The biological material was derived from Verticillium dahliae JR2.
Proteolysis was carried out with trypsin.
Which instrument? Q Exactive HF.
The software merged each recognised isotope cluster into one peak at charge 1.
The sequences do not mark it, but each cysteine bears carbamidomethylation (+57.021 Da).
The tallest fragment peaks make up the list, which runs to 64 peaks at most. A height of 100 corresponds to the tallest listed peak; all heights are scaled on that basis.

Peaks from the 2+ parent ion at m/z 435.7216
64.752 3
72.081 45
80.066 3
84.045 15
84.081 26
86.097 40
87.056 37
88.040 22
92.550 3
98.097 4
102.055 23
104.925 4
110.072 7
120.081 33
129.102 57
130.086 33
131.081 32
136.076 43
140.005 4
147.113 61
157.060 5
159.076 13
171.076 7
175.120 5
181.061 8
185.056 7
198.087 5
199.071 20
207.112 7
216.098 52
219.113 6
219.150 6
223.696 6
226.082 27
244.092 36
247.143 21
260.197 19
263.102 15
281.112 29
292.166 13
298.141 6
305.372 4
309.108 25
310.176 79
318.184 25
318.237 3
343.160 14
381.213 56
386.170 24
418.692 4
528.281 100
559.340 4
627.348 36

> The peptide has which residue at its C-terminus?
The residue is lysine (K).

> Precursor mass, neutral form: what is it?
869.429 Da, obtained as 2 × (m/z − 1.00728).

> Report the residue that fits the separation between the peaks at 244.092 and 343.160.
Here the gap is 99.068, a match for valine (V) with its residue mass of 99.068.

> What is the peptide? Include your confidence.
NEVFAYK
Match probability: 99%

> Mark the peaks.
147.113 [y_1], 310.176 [y_2], 381.213 [y_3], 528.281 [y_4], 627.348 [y_5], 244.092 [b_2], 343.160 [b_3], 129.102 [y_1-H2O], 130.086 [y_1-NH3], 292.166 [y_2-H2O], 226.082 [b_2-H2O], 87.056 [a_1], 216.098 [a_2], 219.113 [internal FA], 219.150 [internal VF-CO], 247.143 [internal VF], 72.081 [immonium V], 84.045 [immonium E-H2O], 84.081 [immonium K-NH3], 102.055 [immonium E], 120.081 [immonium F], 136.076 [immonium Y]

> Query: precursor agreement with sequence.
With a calculated m/z of 435.7214, the error comes to +0.4 ppm.

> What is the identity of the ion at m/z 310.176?
The ion observed at m/z 310.176 is y_2. It represents the last 2 residues (YK), charge 1+.

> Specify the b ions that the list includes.
b2 and b3.